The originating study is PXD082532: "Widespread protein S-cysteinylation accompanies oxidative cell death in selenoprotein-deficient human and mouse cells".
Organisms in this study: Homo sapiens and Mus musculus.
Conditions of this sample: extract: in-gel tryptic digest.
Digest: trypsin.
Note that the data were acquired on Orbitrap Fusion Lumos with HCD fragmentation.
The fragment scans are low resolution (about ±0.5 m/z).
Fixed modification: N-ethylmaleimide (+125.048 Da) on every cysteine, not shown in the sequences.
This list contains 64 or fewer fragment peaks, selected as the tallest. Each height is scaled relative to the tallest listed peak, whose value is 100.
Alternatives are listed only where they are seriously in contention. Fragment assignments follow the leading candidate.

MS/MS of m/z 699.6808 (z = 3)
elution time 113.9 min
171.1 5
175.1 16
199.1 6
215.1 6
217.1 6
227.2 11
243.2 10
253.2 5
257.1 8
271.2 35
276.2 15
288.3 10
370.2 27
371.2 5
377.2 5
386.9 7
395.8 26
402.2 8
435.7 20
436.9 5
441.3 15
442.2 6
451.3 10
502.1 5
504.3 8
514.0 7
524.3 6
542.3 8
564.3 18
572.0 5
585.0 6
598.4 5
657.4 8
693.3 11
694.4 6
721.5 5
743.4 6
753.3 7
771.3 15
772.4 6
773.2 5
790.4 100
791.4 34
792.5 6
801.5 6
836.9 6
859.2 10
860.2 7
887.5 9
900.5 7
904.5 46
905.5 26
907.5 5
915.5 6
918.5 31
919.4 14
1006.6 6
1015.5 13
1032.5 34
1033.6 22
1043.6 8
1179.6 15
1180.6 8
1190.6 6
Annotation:
y1 +R: 175.1
y2 +I: 288.3
y3 +Y: 451.3
y4 +L: 564.3
y5 +E: 693.3
y6 +P: 790.4
y6²⁺: 395.8
y7 +N: 904.5
y8 +Q: 1032.5
y9 +F: 1179.6
b2 +[+42.0106]-LD: 271.2
b3 +V: 370.2
b4 +A: 441.3
b5 +T: 542.3
b6 +D: 657.4
b7 +N: 771.3
b8 +F: 918.5
y7-NH3: 887.5
y8-NH3: 1015.5
b2-H2O: 253.2
b7-H2O: 753.3
b8-H2O: 900.5
a2: 243.2
a7: 743.4
b3+i: 371.2
b4+i: 442.2
y5+i: 694.4
y6+i: 791.4
b8+i: 919.4
y8+i: 1033.6
y9+i: 1180.6
Interpretation: [+42.0106]-LDVATDNFFQNPELYIR 85%; or anything else 15%
PTMs: acetylation on the N-terminus
Molecular formula: C96H141N23O30
Backbone bonds with an ion: 15 of 16
Precursor neutral mass: 2096.021 Da